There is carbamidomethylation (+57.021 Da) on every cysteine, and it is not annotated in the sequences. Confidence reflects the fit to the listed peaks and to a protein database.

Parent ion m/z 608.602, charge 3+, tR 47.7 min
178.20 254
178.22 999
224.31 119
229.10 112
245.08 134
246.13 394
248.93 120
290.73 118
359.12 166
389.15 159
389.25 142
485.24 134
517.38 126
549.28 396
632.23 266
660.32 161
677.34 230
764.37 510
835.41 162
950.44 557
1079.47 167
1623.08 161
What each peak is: 389.25 y2+ +K(+114.04)K, 549.28 y3+ +C, 677.34 y4+ +Q, 764.37 y5+ +S, 835.41 y6+ +A, 950.44 y7+ +D, 1079.47 y8+ +E, 389.15 b3+ +CLD, 632.23 b5+ +EN, 660.32 y4-NH3+, 246.13 a2+, 245.08 int. DE, 359.12 int. DEN
Sequence: CLDENLEDASQCK(+114.04)K
Confidence: 99%
Runners-up: -
Mods: a diglycine remnant of ubiquitin on K13 | Chemical formula: C71H118N22O30S2 | Theoretical neutral mass: 1822.7826 Da | Share of listed intensity explained: 62% | Bonds covered: 9 of 13 | Species: Homo sapiens | Order taken from the database: C1-D3, E4-N5, K13-K14

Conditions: The sample derives from Homo sapiens. The sample: strain: HEK293T; material: cells; genotype: mysterin wild type overexpression; extract: K-ε-GG ubiquitin remnant peptide enrichment. The digestion used trypsin. Acquired on Orbitrap Fusion Lumos with HCD.